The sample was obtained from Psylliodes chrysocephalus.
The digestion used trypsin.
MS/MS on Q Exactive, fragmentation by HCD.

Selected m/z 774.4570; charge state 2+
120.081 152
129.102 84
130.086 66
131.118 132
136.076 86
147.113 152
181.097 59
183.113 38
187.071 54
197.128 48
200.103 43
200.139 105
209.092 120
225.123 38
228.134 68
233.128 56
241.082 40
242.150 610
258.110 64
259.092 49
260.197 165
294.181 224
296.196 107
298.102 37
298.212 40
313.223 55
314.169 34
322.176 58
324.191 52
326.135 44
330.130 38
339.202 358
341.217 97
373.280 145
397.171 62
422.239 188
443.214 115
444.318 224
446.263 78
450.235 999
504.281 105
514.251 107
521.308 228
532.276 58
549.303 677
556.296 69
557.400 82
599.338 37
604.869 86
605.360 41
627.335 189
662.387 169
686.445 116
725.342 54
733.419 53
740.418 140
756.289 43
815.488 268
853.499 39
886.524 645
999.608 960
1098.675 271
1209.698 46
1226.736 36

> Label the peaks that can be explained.
ion	m/z
y1-H2O	129.102
y1-NH3	130.086
y1	147.113
a2	181.097
int(QV-CO)	200.139
b2	209.092
int(QV)	228.134
int(EE-H2O)	241.082
int(IQ)	242.150
int(EE)	259.092
y2	260.197
a3	294.181
int(IAL)	298.212
int(LAE)	314.169
b3	322.176
int(AEE)	330.130
int(PIQ)	339.202
int(IQV)	341.217
y3	373.280
a4	422.239
int(LAEE)	443.214
y4	444.318
b4	450.235
a5	521.308
b5-NH3	532.276
b5	549.303
y5	557.400
y11-H2O(2+)	604.869
y11-NH3(2+)	605.360
b6	662.387
y6	686.445
b7	733.419
y7	815.488
y8	886.524
y9	999.608
y10	1098.675
y11-NH3	1209.698
y11	1226.736

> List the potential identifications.
[Gln->pyro-Glu]-QPIQVLAEEIALLK [0.99]

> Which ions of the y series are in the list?
y1, y2, y3, y4, y5, y6, y7, y8, y9, y10 and y11.

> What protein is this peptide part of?
Myosin light chain kinase, smooth muscle (PSYICH_LOCUS3362, A0A9P0G9M1), residues 5319 to 5332.

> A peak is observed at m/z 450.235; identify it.
The peak at m/z 450.235 is b4: the first 4 residues (QPIQ), charge 1+.